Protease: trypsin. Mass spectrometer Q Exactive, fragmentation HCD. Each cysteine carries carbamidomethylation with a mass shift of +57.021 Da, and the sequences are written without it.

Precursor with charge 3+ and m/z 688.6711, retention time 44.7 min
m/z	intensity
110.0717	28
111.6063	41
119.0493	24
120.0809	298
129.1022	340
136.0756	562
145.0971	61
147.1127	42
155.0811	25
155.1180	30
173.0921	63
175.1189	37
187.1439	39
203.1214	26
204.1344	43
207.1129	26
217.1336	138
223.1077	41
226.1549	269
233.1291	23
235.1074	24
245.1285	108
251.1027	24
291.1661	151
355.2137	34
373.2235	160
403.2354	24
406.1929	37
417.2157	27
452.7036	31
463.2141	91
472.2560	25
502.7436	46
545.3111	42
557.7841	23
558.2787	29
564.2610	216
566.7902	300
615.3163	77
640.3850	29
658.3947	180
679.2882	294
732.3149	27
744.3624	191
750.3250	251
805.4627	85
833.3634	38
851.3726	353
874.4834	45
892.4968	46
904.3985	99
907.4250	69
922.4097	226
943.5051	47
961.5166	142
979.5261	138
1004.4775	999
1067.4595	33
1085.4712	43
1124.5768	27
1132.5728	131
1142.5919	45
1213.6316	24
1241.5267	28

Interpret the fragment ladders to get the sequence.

The 3+ precursor ion, m/z 688.6711, has neutral mass 2062.991 Da.

y ions: C-terminus first, starting mass water plus a proton (19.018):
y1 147.1127: +128.0949 = K
y2 204.1344: +57.0217 = G
y3 291.1661: +87.0317 = S
y4 406.1929: +115.0268 = D
y5 463.2141: +57.0212 = G
y6 564.2610: +101.0469 = T
y7 679.2882: +115.0272 = D
y8 750.3250: +71.0368 = A
y9 851.3726: +101.0476 = T
y10 922.4097: +71.0371 = A
y11 1085.4712: +163.0615 = Y
Between the last y ion and the whole peptide (MH+): 978.53 = unidentified residues

Here is the b series, read from the N-terminus and starting from a proton (1.007):
b(n) 373.2235: +372.2162 = unidentified residues
b(n) 545.3111: +172.0876 = a gap that could be A + T
b(n) 658.3947: +113.0836 = L/I
b(n) 805.4627: +147.0680 = F
b(n) 892.4968: +87.0341 = S
b(n) 979.5261: +87.0293 = S
b(n) 1142.5919: +163.0658 = Y
b(n) 1213.6316: +71.0397 = A

Together the steps give {372.2162}{172.0876}LFSSYATADTGDSGK, with each open stretch written as its mass. L = Leu or Ile.

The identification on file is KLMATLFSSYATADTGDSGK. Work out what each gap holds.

372.2162: KLM, 372.220 by calculation
172.0876: AT, 172.085 by calculation
The whole peptide comes to 2062.988 Da, against 2062.991 measured.

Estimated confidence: confident, 99%
Ion assignments: y1 at 147.1127 | y2 at 204.1344 | y3 at 291.1661 | y4 at 406.1929 | y5 at 463.2141 | y6 at 564.2610 | y7 at 679.2882 | y8 at 750.3250 | y9 at 851.3726 | y10 at 922.4097 | y11 at 1085.4712 | b3 at 373.2235 | b5 at 545.3111 | b6 at 658.3947 | b7 at 805.4627 | b7++ at 403.2354 | b8 at 892.4968 | b9 at 979.5261 | b10 at 1142.5919 | b11 at 1213.6316 | y1-H2O at 129.1022 | y5-H2O++ at 223.1077 | y8-H2O at 732.3149 | y9-H2O at 833.3634 | y10-H2O at 904.3985 | y10-H2O++ at 452.7036 | y11-H2O at 1067.4595 | y13-H2O at 1241.5267 | b3-H2O at 355.2137 | b6-H2O at 640.3850 | b8-H2O at 874.4834 | b9-H2O at 961.5166 | b10-H2O at 1124.5768 | internal-AT-CO at 145.0971 | internal-AT-H2O at 155.0811 | internal-AT at 173.0921 | internal-FS-CO at 207.1129 | internal-FS at 235.1074 | internal-SY at 251.1027 | internal-LMAT at 417.2157 | F immonium at 120.0809 | Y immonium at 136.0756